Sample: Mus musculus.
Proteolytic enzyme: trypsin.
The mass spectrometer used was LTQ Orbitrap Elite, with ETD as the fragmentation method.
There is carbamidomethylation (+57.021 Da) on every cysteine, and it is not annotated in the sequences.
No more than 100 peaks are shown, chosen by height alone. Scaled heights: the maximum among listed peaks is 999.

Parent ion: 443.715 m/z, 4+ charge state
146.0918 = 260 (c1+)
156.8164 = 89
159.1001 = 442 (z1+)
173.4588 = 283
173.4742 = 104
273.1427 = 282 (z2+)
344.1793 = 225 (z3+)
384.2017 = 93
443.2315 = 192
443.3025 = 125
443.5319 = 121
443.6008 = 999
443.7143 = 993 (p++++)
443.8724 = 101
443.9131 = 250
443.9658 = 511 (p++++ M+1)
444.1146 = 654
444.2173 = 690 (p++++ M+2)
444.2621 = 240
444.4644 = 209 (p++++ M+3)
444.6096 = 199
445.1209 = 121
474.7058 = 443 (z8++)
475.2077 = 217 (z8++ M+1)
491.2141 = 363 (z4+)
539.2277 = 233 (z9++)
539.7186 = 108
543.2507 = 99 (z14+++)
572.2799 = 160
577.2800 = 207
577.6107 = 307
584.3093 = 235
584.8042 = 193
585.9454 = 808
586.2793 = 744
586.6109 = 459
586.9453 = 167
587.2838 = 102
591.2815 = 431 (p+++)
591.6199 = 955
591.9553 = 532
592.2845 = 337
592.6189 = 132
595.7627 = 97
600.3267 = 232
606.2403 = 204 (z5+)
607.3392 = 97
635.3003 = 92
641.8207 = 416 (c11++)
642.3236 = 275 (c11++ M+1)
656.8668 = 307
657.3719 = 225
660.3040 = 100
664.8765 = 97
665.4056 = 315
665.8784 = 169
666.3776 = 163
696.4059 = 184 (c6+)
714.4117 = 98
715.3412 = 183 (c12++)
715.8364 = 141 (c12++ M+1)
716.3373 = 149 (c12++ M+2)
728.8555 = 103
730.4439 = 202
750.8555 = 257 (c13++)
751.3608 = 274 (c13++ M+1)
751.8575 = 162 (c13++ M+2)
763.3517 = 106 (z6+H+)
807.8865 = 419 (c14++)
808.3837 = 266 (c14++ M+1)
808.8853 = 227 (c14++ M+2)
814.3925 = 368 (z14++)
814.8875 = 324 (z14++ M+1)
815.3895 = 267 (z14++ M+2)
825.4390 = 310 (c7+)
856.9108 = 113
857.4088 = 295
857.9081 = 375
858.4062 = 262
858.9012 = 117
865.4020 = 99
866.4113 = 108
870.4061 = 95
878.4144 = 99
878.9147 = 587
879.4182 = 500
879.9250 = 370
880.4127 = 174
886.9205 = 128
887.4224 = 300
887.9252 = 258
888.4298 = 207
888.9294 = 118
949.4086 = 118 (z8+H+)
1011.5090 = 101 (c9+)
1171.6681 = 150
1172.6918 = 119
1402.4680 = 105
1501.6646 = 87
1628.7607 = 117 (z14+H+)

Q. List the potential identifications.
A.
- QEPVKPEEGRDM[+15.9949]ANR, 99%

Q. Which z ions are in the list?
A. z1, z2, z3, z4, z5, z8, z9 and z14.

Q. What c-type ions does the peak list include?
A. c1, c6, c7, c9, c11, c12, c13 and c14.

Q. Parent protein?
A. Transforming protein RhoA (Rhoa, Q9QUI0), residues 136 to 150.